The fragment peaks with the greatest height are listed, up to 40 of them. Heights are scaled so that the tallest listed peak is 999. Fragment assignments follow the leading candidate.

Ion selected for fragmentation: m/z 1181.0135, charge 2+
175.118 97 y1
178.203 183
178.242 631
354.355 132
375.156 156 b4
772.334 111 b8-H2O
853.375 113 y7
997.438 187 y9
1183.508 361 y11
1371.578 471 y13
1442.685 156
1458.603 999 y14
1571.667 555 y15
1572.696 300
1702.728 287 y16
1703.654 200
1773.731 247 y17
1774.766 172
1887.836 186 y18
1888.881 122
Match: TSADVNAMLSGMGEGSAMEAFER 99%
Mods: none; Formula: C95H153N27O37S3; Intensity explained: 67%; Bond coverage: 11 of 22; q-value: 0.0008; Protein: Uncharacterized protein (I4F81_005694, A0ACC3BYZ2); Position in protein: 197-219; Observed mass: 2360.012 Da; Order not fixed by the main ion series: T1-D4, G11-M12, G13-E14, G15-S16, A17-E22

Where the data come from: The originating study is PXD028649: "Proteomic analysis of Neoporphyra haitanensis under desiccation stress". Sample from Pyropia haitanensis. Sample conditions: material: thalli; treatment: hydrated (control). Protease used: trypsin. For these measurements the instrument was Orbitrap Fusion Lumos and fragmentation was done by HCD.